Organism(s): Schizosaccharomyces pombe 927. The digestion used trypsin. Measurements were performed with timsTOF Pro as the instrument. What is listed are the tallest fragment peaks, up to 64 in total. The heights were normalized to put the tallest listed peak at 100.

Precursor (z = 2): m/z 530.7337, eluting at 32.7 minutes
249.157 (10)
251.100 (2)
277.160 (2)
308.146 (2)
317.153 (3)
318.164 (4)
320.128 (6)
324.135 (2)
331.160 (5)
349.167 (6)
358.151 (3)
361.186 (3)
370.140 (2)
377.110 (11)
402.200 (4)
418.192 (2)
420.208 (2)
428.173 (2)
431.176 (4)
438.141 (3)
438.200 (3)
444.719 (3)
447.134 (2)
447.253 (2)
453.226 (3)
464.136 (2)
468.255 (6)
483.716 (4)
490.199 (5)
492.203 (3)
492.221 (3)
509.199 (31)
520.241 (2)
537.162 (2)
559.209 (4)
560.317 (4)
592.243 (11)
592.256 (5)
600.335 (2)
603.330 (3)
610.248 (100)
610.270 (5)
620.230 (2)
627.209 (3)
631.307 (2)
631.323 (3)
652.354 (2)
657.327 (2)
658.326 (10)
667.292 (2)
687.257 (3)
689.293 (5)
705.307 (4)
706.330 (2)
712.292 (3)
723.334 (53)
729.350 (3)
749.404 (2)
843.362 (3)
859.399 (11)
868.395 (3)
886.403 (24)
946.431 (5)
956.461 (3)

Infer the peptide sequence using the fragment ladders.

Since the precursor at m/z 530.7337 has charge 2+, its neutral mass is 1059.453 Da.

The y ions, taken from the C-terminus, build up from water plus a proton (19.018):
y(n) 349.167: +330.149 = a gap, not read here
y(n) 509.199: +160.032 = C(+57.02)
y(n) 610.248: +101.049 = T
y(n) 723.334: +113.086 = L/I
y(n) 886.403: +163.069 = Y
The last y ion falls 174.06 short of MH+, which corresponds to a mass that would fit S + S

Together the steps give [gap 174.06]YLTC(cam)[gap 330.149], with each open stretch written as its mass. Each L may be isoleucine.

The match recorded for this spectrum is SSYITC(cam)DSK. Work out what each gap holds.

Gap 174.06 -> SS (174.064)
Gap 330.149 -> DSK (330.154)
The peptide's calculated mass is 1059.454 Da.

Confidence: very high
Interpreted peaks: y5 at 610.248, y6 at 723.334, y4 at 509.199, y7 at 886.403, int(TC(cam)D) at 377.110, y5-H2O at 592.243, y3 at 349.167, b3-H2O at 320.128, y3-H2O at 331.160, b6 at 712.292, y7-H2O at 868.395, int(SY) at 251.100